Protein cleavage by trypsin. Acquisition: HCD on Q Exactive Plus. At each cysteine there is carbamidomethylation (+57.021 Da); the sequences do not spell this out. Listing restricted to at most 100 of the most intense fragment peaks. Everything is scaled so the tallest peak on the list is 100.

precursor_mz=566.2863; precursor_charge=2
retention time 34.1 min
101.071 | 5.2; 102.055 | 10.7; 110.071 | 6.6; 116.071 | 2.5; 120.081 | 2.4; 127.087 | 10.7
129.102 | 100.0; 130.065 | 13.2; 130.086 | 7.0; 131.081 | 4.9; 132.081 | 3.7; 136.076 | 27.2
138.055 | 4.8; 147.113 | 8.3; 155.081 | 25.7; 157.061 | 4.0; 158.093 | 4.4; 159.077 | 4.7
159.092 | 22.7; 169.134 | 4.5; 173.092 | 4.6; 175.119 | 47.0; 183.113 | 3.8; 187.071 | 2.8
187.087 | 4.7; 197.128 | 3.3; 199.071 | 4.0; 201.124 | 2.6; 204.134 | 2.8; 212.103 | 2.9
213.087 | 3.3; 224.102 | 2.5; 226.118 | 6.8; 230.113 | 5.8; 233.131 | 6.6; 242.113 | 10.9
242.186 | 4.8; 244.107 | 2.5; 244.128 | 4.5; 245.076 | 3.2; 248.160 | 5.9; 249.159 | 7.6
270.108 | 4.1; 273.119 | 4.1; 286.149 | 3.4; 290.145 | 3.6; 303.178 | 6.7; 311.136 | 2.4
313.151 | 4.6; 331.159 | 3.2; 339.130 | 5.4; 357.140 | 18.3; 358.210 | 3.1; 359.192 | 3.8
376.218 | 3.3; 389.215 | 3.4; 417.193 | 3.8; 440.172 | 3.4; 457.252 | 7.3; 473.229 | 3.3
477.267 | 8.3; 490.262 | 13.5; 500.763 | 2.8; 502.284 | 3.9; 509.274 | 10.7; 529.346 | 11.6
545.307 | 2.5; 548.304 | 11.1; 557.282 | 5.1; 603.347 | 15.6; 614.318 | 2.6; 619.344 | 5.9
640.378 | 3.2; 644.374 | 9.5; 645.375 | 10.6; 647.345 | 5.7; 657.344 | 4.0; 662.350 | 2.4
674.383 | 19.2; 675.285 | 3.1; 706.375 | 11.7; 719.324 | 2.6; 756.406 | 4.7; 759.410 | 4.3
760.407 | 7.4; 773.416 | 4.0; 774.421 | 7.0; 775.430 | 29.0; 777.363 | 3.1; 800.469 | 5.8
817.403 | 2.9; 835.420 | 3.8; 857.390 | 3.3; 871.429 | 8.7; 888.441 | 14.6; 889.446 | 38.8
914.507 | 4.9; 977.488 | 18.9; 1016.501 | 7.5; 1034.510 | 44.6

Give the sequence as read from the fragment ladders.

The 2+ precursor ion, m/z 566.2863, has neutral mass 1130.558 Da.

Start at 19.018 (water plus a proton) and follow the y series from the C-terminus:
y1 175.119: +156.101 = R
y2 290.145: +115.026 = D
y3 389.215: +99.070 = V
y4 490.262: +101.047 = T
y5 603.347: +113.085 = L/I
y6 674.383: +71.036 = A
y7 775.430: +101.047 = T
y9 977.488: +202.058 = maybe A + M, or D + S; order not shown
y10 1034.510: +57.022 = G
Step from the final y ion to the whole peptide (MH+): 97.06 = P

b-ion series, N-terminus onward, starting at 1.007 (a proton):
b2 155.081: +154.074 = maybe G + P; order not shown
b3 242.113: +87.032 = S
b4 357.140: +115.027 = D

The matching peptide is PGSDTALTVDR; 1130.557 Da is its calculated mass. Note that the steps do not separate L from I.

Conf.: secure, 99%
Assigned peaks: 127.087 a2, 155.081 b2, 158.093 y1-17, 175.119 y1, 224.102 b3-18, 242.113 b3, 273.119 y2-17, 290.145 y2, 339.130 b4-18, 357.140 b4, 389.215 y3, 490.262 y4, 557.282 parent-18^2, 603.347 y5, 674.383 y6, 775.430 y7, 977.488 y9, 1016.501 y10-18, 1034.510 y10